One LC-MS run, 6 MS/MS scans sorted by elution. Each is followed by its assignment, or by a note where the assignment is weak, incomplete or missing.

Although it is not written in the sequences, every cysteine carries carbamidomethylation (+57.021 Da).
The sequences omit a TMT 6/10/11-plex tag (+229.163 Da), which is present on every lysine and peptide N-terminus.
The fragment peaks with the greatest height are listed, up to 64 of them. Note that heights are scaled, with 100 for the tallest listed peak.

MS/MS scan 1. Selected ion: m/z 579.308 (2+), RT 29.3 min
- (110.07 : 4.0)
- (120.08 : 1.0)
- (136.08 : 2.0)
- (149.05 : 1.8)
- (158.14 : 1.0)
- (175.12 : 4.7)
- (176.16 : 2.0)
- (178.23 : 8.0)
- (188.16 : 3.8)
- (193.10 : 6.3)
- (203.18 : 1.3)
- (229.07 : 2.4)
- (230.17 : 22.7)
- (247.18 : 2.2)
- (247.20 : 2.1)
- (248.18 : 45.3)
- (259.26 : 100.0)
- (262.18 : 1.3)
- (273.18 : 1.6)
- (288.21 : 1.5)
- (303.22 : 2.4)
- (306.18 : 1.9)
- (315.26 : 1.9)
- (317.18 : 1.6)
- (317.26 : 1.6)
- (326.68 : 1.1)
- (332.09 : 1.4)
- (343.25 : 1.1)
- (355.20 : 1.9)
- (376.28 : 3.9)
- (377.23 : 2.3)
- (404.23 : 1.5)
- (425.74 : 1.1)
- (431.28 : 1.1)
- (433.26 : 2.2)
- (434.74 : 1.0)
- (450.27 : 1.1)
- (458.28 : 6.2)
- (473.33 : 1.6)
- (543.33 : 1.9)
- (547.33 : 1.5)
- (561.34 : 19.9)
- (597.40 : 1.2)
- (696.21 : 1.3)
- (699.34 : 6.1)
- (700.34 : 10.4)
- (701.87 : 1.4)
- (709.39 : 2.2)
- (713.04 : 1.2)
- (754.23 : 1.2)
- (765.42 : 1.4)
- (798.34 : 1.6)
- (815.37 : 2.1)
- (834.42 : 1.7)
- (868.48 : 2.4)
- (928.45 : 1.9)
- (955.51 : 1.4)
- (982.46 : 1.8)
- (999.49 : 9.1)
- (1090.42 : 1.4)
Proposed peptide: LDHGGWSR via the M+1 peak
Estimated probability: 45%
Could also be: none
What each peak is: 175.12 = y1 | 699.34 = y6 | 343.25 = b1 | 458.28 = b2 | 326.68 = b4²⁺ | 709.39 = b5 | 355.20 = b5²⁺ | 315.26 = a1 | 110.07 = imm H | 230.17 = intact tag | 700.34 = y6+i

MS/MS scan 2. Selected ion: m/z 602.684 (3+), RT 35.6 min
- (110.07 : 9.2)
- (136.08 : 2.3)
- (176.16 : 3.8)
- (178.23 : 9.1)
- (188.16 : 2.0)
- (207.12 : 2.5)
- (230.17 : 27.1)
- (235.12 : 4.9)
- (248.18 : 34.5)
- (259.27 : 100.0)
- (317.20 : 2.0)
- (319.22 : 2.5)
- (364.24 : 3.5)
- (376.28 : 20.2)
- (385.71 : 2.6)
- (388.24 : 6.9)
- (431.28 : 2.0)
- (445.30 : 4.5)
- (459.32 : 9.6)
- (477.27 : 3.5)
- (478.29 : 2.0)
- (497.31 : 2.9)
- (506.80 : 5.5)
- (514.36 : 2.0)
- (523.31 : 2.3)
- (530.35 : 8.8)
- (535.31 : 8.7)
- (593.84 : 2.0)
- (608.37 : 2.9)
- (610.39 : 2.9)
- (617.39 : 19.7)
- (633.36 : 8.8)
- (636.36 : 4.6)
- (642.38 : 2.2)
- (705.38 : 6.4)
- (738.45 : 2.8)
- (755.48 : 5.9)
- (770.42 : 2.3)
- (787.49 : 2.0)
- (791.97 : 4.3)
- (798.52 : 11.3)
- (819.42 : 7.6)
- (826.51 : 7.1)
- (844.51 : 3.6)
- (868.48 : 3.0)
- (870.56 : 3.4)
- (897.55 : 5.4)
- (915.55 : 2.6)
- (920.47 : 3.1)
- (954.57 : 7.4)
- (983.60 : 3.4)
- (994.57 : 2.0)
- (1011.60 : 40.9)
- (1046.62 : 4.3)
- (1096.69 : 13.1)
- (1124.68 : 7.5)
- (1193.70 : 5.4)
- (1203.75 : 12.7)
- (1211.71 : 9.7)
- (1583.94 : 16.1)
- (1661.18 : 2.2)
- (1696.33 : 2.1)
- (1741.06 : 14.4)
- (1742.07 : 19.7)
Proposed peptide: RQLQAAGGISAM(ox)K via the M+1 peak
Estimated probability: 99%
Could also be: none
Mods: oxidation on M12
Elemental formula: C71[13C]8H139N21[15N]2O22S
What each peak is: 376.28 = y1 | 523.31 = y2 | 755.48 = b4 | 826.51 = b5 | 897.55 = b6 | 954.57 = b7 | 1011.60 = b8 | 1124.68 = b9 | 1211.71 = b10 | 459.32 = y2-CH4SO | 530.35 = y3-CH4SO | 617.39 = y4-CH4SO | 787.49 = y6-CH4SO | 844.51 = y7-CH4SO | 915.55 = y8-CH4SO | 497.31 = b2-NH3 | 610.39 = b3-NH3 | 738.45 = b4-NH3 | 994.57 = b8-NH3 | 1193.70 = b10-H2O | 633.36 = b11-NH3²⁺ | 798.52 = a5 | 983.60 = a8 | 1096.69 = a9 | 230.17 = intact tag

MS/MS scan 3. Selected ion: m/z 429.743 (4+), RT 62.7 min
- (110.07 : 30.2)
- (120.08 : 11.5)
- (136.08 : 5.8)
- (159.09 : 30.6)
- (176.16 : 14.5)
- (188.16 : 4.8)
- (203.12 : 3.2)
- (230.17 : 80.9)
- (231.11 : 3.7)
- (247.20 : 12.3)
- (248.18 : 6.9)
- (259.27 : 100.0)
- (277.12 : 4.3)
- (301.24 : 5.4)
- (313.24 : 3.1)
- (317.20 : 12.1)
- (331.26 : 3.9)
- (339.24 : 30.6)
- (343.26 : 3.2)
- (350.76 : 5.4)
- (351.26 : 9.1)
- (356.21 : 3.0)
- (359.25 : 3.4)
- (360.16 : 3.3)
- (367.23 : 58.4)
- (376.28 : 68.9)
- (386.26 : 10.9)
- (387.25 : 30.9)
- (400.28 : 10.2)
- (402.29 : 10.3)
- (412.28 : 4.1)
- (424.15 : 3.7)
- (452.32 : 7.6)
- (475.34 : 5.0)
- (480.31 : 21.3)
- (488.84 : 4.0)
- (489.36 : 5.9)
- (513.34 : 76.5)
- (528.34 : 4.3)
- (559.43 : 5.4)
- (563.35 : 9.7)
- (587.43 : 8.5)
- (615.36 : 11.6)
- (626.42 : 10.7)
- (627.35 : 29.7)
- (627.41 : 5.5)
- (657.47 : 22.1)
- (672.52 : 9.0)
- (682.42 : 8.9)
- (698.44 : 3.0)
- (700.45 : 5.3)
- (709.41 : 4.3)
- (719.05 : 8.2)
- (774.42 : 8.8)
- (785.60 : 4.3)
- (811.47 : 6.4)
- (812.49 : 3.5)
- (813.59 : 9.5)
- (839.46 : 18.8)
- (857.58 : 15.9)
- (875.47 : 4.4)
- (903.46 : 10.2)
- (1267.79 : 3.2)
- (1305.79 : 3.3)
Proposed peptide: HIM(ox)FEWIHK via the M+1 peak
Estimated probability: 99%
Could also be: none
Mods: oxidation on M3
Elemental formula: C76[13C]8H125N17[15N]2O17S
What each peak is: 376.28 = y1 | 513.34 = y2 | 626.42 = y3 | 367.23 = b1 | 480.31 = b2 | 627.35 = b3 | 774.42 = b4 | 903.46 = b5 | 359.25 = y1-NH3 | 563.35 = b3-CH4SO | 839.46 = b5-CH4SO | 339.24 = a1 | 452.32 = a2 | 875.47 = a5 | 277.12 = FE internal | 424.15 = M(ox)FE internal | 110.07 = imm H | 120.08 = imm F | 159.09 = imm W | 230.17 = intact tag

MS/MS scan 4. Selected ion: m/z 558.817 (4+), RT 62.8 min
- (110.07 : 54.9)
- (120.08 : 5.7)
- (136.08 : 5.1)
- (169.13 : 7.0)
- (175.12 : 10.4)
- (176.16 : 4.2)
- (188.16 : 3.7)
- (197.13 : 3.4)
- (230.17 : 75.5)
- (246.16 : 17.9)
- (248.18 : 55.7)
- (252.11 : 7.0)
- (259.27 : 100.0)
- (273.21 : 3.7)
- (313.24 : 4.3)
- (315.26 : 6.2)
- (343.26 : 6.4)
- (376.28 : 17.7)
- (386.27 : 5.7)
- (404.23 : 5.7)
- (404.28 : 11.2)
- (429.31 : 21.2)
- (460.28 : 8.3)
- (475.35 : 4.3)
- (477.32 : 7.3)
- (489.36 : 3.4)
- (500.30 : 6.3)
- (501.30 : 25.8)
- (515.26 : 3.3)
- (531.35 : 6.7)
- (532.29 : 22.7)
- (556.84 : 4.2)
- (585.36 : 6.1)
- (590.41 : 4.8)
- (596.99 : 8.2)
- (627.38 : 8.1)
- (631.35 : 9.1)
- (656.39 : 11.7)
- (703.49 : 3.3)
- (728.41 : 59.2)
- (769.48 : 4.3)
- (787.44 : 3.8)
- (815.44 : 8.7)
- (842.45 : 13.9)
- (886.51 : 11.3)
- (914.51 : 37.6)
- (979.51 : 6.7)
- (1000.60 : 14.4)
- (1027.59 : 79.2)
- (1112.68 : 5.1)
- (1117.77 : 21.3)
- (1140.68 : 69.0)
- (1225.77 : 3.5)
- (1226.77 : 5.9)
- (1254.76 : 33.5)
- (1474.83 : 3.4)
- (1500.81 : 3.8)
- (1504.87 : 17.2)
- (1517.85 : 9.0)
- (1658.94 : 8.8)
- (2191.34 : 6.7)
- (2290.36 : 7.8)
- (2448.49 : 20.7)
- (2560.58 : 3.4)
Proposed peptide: RN(deam)QWVIIIHNPVQTQR
Estimated probability: 98%
Could also be: none
Mods: deamidation on N2
Elemental formula: C97[13C]4H163N30[15N]O26
What each peak is: 175.12 = y1 | 404.23 = y3 | 532.29 = y4 | 631.35 = y5 | 728.41 = y6 | 842.45 = y7 | 979.51 = y8 | 386.27 = b1 | 501.30 = b2 | 815.44 = b4 | 914.51 = b5 | 1027.59 = b6 | 1140.68 = b7 | 627.38 = b8²⁺ | 1504.87 = b10 | 515.26 = y4-NH3 | 787.44 = a4 | 886.51 = a5 | 1112.68 = a7 | 169.13 = PV-CO internal | 197.13 = PV internal | 252.11 = HN internal | 110.07 = imm H | 230.17 = intact tag

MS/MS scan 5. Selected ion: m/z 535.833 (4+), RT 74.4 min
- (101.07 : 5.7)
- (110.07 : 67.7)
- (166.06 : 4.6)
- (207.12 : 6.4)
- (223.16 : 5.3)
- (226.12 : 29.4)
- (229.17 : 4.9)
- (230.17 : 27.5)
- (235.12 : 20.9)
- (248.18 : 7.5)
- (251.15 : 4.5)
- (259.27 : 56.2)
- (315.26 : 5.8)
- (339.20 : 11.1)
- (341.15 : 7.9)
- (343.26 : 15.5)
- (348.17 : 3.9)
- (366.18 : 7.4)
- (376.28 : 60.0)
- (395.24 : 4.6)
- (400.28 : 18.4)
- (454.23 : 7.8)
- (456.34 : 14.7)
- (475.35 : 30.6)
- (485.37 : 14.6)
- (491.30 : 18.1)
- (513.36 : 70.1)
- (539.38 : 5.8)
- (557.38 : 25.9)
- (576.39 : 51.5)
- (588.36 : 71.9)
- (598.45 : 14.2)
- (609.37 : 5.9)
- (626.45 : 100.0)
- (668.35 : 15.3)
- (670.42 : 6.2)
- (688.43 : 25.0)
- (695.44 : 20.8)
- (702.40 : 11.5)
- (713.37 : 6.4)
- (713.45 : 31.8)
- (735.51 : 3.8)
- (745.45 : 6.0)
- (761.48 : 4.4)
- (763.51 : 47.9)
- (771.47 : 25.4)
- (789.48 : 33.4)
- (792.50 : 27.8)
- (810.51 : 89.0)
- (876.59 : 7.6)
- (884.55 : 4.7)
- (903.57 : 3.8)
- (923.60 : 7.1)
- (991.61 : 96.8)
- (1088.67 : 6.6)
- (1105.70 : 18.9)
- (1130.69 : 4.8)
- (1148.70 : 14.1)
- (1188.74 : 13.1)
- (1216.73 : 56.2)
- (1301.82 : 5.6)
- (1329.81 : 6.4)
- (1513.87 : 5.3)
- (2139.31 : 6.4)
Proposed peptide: LGLIHIDPQIPHTVK via the M+1 peak
Estimated probability: 99%
Could also be: none
Mods: only the fixed ones
Elemental formula: C94[13C]8H169N23[15N]2O24
What each peak is: 376.28 = y1 | 475.35 = y2 | 576.39 = y3 | 713.45 = y4 | 810.51 = y5 | 923.60 = y6 | 1148.70 = y8 | 1513.87 = y11 | 343.26 = b1 | 400.28 = b2 | 513.36 = b3 | 626.45 = b4 | 763.51 = b5 | 876.59 = b6 | 991.61 = b7 | 1088.67 = b8 | 1216.73 = b9 | 1329.81 = b10 | 695.44 = y4-H2O | 792.50 = y5-H2O | 1130.69 = y8-H2O | 315.26 = a1 | 485.37 = a3 | 598.45 = a4 | 735.51 = a5 | 1188.74 = a9 | 1301.82 = a10 | 2139.31 = p | 207.12 = PH-CO internal | 223.16 = IH-CO internal | 226.12 = PQ internal | 235.12 = PH internal | 251.15 = IH internal | 339.20 = PQI internal | 341.15 = DPQ internal | 366.18 = HID internal | 454.23 = IDPQ internal | 101.07 = imm Q | 110.07 = imm H | 230.17 = intact tag

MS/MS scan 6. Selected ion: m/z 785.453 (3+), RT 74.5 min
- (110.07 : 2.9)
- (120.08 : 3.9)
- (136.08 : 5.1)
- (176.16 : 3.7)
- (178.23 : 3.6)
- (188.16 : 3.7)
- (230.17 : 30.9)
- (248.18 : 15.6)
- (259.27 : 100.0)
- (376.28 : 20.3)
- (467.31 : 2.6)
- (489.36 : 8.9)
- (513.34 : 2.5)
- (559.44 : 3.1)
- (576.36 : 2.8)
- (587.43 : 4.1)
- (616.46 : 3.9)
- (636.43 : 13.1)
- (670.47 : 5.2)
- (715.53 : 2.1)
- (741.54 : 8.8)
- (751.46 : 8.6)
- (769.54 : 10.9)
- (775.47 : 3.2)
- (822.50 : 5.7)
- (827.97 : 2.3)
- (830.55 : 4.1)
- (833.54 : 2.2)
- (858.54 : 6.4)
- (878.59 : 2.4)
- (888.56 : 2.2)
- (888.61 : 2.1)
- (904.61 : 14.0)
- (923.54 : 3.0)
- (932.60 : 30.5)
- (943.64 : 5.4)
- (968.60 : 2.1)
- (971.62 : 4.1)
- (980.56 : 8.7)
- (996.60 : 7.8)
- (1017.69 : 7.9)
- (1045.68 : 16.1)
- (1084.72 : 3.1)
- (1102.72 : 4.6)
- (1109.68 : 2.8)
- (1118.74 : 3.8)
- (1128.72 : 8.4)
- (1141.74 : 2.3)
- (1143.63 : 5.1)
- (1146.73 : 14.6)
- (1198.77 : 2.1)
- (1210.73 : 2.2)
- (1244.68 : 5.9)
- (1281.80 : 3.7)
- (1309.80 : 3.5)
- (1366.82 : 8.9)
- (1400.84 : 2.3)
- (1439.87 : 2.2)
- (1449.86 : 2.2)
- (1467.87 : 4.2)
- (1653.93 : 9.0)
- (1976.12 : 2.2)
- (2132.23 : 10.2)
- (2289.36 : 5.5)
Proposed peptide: M(ox)KVYITYGTADFLK via the M+1 peak
Estimated probability: 99%
Could also be: none
Mods: oxidation on M1
Elemental formula: C102[13C]12H180N19[15N]3O28S
What each peak is: 376.28 = y1 | 489.36 = y2 | 636.43 = y3 | 751.46 = y4 | 822.50 = y5 | 923.54 = y6 | 980.56 = y7 | 1143.63 = y8 | 1244.68 = y9 | 833.54 = b3 | 996.60 = b4 | 1109.68 = b5 | 1210.73 = b6 | 670.47 = b2-CH4SO | 769.54 = b3-CH4SO | 932.60 = b4-CH4SO | 1045.68 = b5-CH4SO | 1146.73 = b6-CH4SO | 1309.80 = b7-CH4SO | 1366.82 = b8-CH4SO | 1467.87 = b9-CH4SO | 1653.93 = b11-CH4SO | 968.60 = a4 | 120.08 = imm F | 136.08 = imm Y | 230.17 = intact tag

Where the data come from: The sample material stems from Bacillus subtilis PY79. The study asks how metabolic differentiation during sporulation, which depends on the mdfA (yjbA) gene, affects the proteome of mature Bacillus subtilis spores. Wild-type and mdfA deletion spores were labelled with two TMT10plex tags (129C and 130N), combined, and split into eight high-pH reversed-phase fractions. The sample: strain: PY79; material: mature spores; extract: high pH reversed-phase peptide fraction; fraction: 7. Proteins were digested with trypsin. Measurements were performed with Orbitrap Fusion as the instrument.